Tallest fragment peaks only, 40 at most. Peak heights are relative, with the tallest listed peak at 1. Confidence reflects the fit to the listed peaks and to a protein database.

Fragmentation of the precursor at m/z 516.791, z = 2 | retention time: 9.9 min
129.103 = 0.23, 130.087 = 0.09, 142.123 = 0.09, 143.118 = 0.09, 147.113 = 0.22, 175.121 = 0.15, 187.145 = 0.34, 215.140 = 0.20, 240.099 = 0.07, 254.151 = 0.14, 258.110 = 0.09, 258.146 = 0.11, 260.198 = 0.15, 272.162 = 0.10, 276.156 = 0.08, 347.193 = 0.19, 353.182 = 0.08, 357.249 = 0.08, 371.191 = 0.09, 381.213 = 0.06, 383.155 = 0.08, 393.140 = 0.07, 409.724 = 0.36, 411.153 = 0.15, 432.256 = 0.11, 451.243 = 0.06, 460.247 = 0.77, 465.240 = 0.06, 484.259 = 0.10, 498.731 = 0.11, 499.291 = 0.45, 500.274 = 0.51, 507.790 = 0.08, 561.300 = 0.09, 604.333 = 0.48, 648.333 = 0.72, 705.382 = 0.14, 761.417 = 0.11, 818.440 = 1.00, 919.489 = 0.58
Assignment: ITGISEKER (0.99)
Formula: C43H77N13O16 | Calculated monoisotopic mass: 1031.5611 Da | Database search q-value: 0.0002 | Observed mass: 1031.567 Da
Labelled peaks: 175.121 = y1, 187.145 = a2, 215.140 = b2, 254.151 = b3-H2O, 258.146 = internal EK, 272.162 = b3, 381.213 = y6 2+, 409.724 = y7 2+, 432.256 = y3, 451.243 = y8-H2O 2+, 460.247 = y8 2+, 507.790 = parent-H2O 2+, 561.300 = y4, 648.333 = y5, 761.417 = y6, 818.440 = y7, 919.489 = y8

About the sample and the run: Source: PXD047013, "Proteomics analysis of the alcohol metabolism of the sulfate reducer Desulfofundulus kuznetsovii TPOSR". Biological source: Desulfofundulus sp. TPOSR. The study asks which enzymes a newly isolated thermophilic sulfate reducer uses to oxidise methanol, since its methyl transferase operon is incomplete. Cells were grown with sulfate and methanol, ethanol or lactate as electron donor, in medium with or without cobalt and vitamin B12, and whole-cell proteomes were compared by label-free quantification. Experimental condition: strain: TPOSR (DSM 110707); genome: GCF_011393055.1; material: cells; treatment: lactate (20 mM) as electron donor; time: mid-exponential phase. The digestion used trypsin. Mass spectrometer Orbitrap Exploris 480, fragmentation HCD.